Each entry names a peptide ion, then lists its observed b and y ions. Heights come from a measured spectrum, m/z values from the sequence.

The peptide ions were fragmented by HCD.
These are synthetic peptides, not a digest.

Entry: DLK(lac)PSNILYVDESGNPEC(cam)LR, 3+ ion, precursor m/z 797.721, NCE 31
175.119/732 <y1>
229.118/293 <b2>
288.203/302 <y2>
337.668/7 <y5^2>
364.185/37 <b6^2>
429.234/999 <b3>
477.269/52 <b8^2>
526.287/8 <b4>
588.751/37 <y10^2>
719.817/15 <y12^2>
727.362/56 <b6>
788.372/28 <y6>
802.396/80 <b14^2>
832.901/72 <y14^2>
840.446/258 <b7>
845.393/209 <y7>
889.923/168 <y15^2>
953.530/108 <b8>
1052.481/183 <b18^2>
1116.594/60 <b9>
1215.662/43 <b10>

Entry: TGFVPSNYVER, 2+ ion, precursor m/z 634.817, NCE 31
159.076/208 <b2>
175.119/264 <y1>
304.162/29 <y2>
306.145/581 <b3>
403.230/6 <y3>
405.213/35 <b4>
432.714/113 <y7^2>
482.248/39 <y8^2>
555.783/9 <y9^2>
566.293/36 <y4>
589.298/14 <b6>
680.336/23 <y5>
703.341/5 <b7>
767.368/37 <y6>
864.421/999 <y7>
963.489/62 <y8>
965.473/2 <b9>
1110.558/33 <y9>
1167.579/1 <y10>

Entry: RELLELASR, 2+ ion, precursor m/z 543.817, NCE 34
175.119/999 <y1>
262.151/47 <y2>
286.151/89 <b2>
288.161/61 <y5^2>
333.188/67 <y3>
446.272/326 <y4>
512.319/127 <b4>
575.315/54 <y5>
641.362/499 <b5>
688.399/123 <y6>
754.446/254 <b6>
801.483/379 <y7>
825.483/294 <b7>
912.515/197 <b8>
930.525/544 <y8>

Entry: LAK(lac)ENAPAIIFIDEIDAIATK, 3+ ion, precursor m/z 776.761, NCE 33
147.113/171 <y1>
185.128/54 <b2>
248.160/209 <y2>
319.198/526 <y3>
350.187/66 <b6^2>
385.245/166 <b3>
398.714/250 <b7^2>
432.282/210 <y4>
434.232/260 <b8^2>
490.774/153 <b9^2>
503.319/309 <y5>
514.287/73 <b4>
547.316/113 <b10^2>
618.346/321 <y6>
620.850/42 <b11^2>
628.330/112 <b5>
699.367/850 <b6>
731.430/271 <y7>
796.420/91 <b7>
860.472/305 <y8>
867.457/883 <b8>
975.499/999 <y9>
980.541/801 <b9>
1088.583/612 <y10>
1091.586/18 <b20^2>
1093.625/241 <b10>
1235.652/582 <y11>
1240.694/48 <b11>
1348.736/157 <y12>
1461.820/15 <y13>

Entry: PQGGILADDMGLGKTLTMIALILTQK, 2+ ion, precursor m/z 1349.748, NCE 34
147.113/260 <y1>
226.119/999 <b2>
283.140/394 <b3>
637.367/781 <b7>

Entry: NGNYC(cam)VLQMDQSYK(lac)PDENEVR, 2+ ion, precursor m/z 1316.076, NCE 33
175.119/217 <y1>
274.187/202 <y2>
517.273/109 <y4>
646.315/410 <y5>
858.395/999 <y7>
1058.511/251 <y8>
1221.575/138 <y9>
1308.607/181 <y10>
1436.665/124 <y11>
1551.692/73 <y12>
1682.733/80 <y13>
1810.791/97 <y14>

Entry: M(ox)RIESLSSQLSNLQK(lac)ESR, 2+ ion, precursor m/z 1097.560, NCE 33
175.119/504 <y1>
262.151/999 <y2>
591.310/195 <y4>
946.495/146 <y7>
1024.043/550 <y17^2>
1146.611/337 <y9>
1274.670/159 <y10>
1361.702/289 <y11>
1362.668/214 <b12>
1448.734/726 <y12>
1648.850/501 <y14>

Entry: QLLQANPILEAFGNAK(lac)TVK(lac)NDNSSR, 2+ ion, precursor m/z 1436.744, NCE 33
175.119/183 <y1>
242.150/999 <b2>
262.151/91 <y2>
349.183/165 <y3>
355.234/654 <b3>
463.226/934 <y4>
483.293/194 <b4>
554.330/250 <b5>
578.253/269 <y5>
668.373/262 <b6>
692.296/598 <y6>
765.425/51 <b7>
878.509/81 <b8>
892.412/961 <y7>
991.480/378 <y8>
991.594/36 <b9>
1092.528/639 <y9>
1191.673/46 <b11>
1292.644/333 <y10>
1363.681/266 <y11>
1477.724/145 <y12>
1534.746/599 <y13>
1681.814/335 <y14>
1752.851/360 <y15>
1881.894/185 <y16>
1994.978/124 <y17>

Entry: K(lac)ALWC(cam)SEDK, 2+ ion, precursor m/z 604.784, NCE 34
147.113/530 <y1>
262.140/402 <y2>
272.160/999 <b2>
385.245/933 <b3>
391.182/132 <y3>
478.214/448 <y4>

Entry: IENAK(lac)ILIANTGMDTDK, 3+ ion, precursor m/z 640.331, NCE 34
147.113/101 <y1>
243.134/243 <b2>
262.140/165 <y2>
314.669/127 <b5^2>
357.177/130 <b3>
363.187/355 <y3>
371.211/41 <b6^2>
384.166/14 <y7^2>
427.753/51 <b7^2>
428.214/240 <b4>
478.214/362 <y4>
609.255/194 <y5>
628.330/879 <b5>
666.276/773 <y6>
741.414/929 <b6>
767.324/520 <y7>
854.498/395 <b7>
881.367/721 <y8>
952.404/999 <y9>
967.582/37 <b8>
1038.619/13 <b9>
1065.488/410 <y10>
1178.572/137 <y11>
1291.656/21 <y12>